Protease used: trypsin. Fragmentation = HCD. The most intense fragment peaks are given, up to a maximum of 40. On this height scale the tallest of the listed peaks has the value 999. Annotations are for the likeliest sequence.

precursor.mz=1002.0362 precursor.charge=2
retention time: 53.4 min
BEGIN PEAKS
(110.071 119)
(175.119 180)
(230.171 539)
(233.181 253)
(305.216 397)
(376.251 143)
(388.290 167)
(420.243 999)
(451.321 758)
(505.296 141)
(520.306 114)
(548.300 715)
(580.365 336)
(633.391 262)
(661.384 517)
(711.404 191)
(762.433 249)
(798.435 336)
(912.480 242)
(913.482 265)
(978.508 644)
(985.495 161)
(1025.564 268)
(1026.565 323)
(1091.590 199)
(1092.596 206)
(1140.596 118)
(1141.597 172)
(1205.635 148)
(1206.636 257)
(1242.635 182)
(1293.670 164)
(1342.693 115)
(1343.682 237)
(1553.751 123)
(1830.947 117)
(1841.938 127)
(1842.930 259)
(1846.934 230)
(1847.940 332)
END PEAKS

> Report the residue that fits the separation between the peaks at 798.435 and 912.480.
The residue mass of asparagine (N) is 114.043, which matches the gap of 114.045.

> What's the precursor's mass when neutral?
Neutral mass: 2002.058 Da; formula: (m/z − 1.00728) × 2.

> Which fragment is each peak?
[(305.216, "intact tag"), (420.243, "b1"), (451.321, "y1"), (520.306, "a2"), (548.300, "b2"), (580.365, "y2"), (633.391, "a3"), (661.384, "b3"), (711.404, "y3"), (762.433, "b4"), (798.435, "y4"), (912.480, "y5"), (913.482, "y5 iso1"), (978.508, "b6"), (1025.564, "y6"), (1026.565, "y6 iso1"), (1091.590, "b7"), (1092.596, "b7 iso1"), (1140.596, "y7"), (1205.635, "b8"), (1342.693, "y9")]

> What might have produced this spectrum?
(+304.21)-DQLTTDLNSMEK(+304.21) (99%)

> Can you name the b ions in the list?
b1, b2, b3, b4, b6, b7 and b8.

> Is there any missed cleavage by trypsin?
Count: 0.

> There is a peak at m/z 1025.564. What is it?
The m/z 1025.564 peak is y6, meaning the last 6 residues (LNSMEK), charge 1+.